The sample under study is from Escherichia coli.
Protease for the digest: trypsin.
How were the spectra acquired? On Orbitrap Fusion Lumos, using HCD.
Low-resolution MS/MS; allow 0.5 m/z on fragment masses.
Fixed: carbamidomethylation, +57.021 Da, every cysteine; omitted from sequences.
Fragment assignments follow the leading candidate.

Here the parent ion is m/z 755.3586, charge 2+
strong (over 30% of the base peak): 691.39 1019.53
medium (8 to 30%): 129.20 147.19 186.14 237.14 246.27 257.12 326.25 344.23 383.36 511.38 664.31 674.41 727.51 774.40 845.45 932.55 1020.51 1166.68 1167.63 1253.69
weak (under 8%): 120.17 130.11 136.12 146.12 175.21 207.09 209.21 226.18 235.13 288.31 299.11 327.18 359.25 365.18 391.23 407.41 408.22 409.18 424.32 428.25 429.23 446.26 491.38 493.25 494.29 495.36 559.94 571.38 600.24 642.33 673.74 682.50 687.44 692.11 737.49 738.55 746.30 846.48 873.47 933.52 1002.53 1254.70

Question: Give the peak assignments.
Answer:
m/z 120.17: imm. F
m/z 129.20: b2 or y1-H2O
m/z 136.12: imm. Y
m/z 147.19: y1
m/z 246.27: y2
m/z 257.12: b3
m/z 326.25: b4-H2O
m/z 344.23: b4
m/z 383.36: y3
m/z 491.38: b5
m/z 511.38: y4
m/z 674.41: y5
m/z 691.39: y12++
m/z 845.45: y7
m/z 846.48: y7 M+1
m/z 932.55: y8
m/z 933.52: y8 M+1
m/z 1002.53: y9-NH3
m/z 1019.53: y9
m/z 1020.51: y9 M+1
m/z 1166.68: y10
m/z 1253.69: y11
m/z 1254.70: y11 M+1

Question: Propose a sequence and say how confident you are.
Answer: AGQSFSSGNYQHVK
Certainty: 99%
Other possibilities: none